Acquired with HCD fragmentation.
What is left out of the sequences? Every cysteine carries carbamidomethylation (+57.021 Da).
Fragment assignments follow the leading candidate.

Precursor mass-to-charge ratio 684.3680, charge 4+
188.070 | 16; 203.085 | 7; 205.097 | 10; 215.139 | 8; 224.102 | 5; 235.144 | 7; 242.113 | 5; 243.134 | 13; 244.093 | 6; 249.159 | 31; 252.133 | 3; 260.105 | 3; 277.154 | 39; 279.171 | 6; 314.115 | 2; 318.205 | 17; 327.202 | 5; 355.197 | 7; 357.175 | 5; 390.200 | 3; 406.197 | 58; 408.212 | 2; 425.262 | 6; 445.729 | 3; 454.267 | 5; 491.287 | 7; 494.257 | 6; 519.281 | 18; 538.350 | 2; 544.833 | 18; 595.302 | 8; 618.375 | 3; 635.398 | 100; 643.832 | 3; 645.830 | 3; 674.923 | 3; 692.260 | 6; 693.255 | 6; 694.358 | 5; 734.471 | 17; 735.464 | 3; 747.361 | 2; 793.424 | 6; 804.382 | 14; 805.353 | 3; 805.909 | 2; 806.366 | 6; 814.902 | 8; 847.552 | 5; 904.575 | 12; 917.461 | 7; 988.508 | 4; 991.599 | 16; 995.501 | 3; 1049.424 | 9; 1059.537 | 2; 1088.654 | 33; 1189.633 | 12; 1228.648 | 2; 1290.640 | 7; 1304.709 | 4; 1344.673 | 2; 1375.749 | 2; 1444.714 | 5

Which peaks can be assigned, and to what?
425.26 y3, 538.35 y4, 635.40 y5, 318.21 y5²⁺, 734.47 y6, 847.55 y7, 904.58 y8, 991.60 y9, 1088.65 y10, 544.83 y10²⁺, 1304.71 y12, 1375.75 y13, 1189.63 y22²⁺, 793.42 y22³⁺, 203.09 b2, 260.11 b3, 618.38 y5-NH3, 814.90 b16-H2O²⁺, 224.10 internal PSG-H2O, 242.11 internal PSG, 252.13 internal GPP, 327.20 internal NVL, 355.20 internal PSGL, 454.27 internal PSGLV, 595.30 internal PHFNV

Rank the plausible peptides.
AMGPPPTPHFNVLADTPSGLVPLHLR
How sure: almost certain, 99%
Lower-ranked matches: none

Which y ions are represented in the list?
y3, y4, y5, y6, y7, y8, y9, y10, y12, y13 and y22.

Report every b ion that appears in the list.
b2 and b3.

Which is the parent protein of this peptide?
SWI/SNF complex subunit SMARCC1 (SMARCC1, Q92922), residues 547 to 572.